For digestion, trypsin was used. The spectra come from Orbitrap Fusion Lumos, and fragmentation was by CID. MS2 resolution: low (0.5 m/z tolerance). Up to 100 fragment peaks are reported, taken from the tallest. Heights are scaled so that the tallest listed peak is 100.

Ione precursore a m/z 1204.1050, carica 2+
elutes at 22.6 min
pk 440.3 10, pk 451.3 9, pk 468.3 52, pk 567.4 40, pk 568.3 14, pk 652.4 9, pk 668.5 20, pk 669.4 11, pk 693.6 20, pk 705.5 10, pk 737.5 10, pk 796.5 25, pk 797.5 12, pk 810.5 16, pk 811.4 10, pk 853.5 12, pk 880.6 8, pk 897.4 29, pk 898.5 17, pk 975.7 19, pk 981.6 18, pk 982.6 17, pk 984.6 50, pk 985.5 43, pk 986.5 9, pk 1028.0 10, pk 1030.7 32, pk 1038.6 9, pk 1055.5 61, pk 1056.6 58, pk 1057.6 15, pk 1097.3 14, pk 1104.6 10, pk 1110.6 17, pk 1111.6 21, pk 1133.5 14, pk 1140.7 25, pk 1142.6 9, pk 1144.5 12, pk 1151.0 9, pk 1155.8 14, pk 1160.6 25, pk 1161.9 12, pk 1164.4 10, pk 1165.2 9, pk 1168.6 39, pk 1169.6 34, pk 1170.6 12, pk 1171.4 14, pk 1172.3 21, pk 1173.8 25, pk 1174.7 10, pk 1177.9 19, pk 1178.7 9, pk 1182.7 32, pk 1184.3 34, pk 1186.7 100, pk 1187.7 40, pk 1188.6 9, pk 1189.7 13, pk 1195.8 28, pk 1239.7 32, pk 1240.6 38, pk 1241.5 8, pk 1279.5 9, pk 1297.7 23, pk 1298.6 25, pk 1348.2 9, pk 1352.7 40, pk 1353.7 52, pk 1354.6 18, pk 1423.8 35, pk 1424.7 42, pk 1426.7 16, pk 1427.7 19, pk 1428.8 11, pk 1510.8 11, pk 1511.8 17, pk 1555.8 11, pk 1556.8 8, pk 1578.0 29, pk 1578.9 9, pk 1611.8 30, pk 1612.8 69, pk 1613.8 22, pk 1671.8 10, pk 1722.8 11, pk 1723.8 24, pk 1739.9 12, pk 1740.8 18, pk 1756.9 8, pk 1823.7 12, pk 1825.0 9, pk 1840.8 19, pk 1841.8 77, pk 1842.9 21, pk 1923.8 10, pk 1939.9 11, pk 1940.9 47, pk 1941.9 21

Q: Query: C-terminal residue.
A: It is arginine (R).

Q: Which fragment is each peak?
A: y5 at 652.4, y7 at 810.5, y8 at 897.4, y9 at 984.6, y10 at 1055.5, y11 at 1168.6, y12 at 1297.7, y13 at 1426.7, y15 at 1611.8, y16 at 1739.9, y17 at 1840.8, y18 at 1939.9, b1 at 468.3, b2 at 567.4, b3 at 668.5, b4 at 796.5, b5 at 853.5, b6 at 981.6, b7 at 1110.6, b8 at 1239.7, b9 at 1352.7, b10 at 1423.8, b11 at 1510.8, y16-NH3 at 1722.8, b15-H2O at 1825.0, a1 at 440.3, b2 isotope at 568.3, b3 isotope at 669.4, b4 isotope at 797.5, y7 isotope at 811.4, y8 isotope at 898.5, y11 isotope at 1169.6

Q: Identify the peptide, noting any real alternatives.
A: [TMTpro]-YVTQGQEEIASSGTSYLNR
P(correct): 0.99

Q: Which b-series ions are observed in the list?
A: b1, b2, b3, b4, b5, b6, b7, b8, b9, b10 and b11.

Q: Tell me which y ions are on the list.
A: y5, y7, y8, y9, y10, y11, y12, y13, y15, y16, y17 and y18.